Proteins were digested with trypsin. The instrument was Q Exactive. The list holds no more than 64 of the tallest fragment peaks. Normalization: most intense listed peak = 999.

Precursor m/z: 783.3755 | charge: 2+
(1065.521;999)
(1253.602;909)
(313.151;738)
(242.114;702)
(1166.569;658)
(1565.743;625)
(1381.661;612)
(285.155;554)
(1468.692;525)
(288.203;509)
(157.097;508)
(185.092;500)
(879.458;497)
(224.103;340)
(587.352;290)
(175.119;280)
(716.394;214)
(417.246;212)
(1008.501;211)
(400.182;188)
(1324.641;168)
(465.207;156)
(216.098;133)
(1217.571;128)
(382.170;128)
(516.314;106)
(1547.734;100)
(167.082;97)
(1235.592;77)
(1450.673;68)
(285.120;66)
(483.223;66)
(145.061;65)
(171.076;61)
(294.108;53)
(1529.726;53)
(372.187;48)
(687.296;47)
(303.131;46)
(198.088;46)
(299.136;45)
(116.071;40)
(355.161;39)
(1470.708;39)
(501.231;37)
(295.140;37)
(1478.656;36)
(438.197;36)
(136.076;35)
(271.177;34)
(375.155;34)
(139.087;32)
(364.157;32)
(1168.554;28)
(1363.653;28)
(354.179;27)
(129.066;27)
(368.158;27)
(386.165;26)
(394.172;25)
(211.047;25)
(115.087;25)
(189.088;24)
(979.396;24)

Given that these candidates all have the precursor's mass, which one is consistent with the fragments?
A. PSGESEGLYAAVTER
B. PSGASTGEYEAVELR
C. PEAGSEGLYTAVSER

Best fit: B

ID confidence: almost certain
Peak annotations: y(1) (175.12), y(2) (288.20), y(3) (417.25), y(4) (516.31), y(5) (587.35), y(6) (716.39), y(7) (879.46), y(8) (1008.50), y(9) (1065.52), y(10) (1166.57), y(11) (1253.60), y(12) (1324.64), y(13) (1381.66), y(14) (1468.69), b(2) (185.09), b(3) (242.11), b(4) (313.15), b(5) (400.18), b(6) (501.23), b(8) (687.30), b(10) (979.40), y(2)-NH3 (271.18), y(11)-H2O (1235.59), y(13)-H2O (1363.65), y(14)-H2O (1450.67), b(2)-H2O (167.08), b(3)-H2O (224.10), b(4)-H2O (295.14), b(5)-H2O (382.17), b(6)-H2O (483.22), a(2) (157.10), a(4) (285.16), a(5) (372.19), precursor (1565.74), GA internal (129.07), SG internal (145.06), ST-H2O internal (171.08), ST internal (189.09), SGA-H2O internal (198.09), SGA internal (216.10), SGAS internal (303.13), Y immonium (136.08)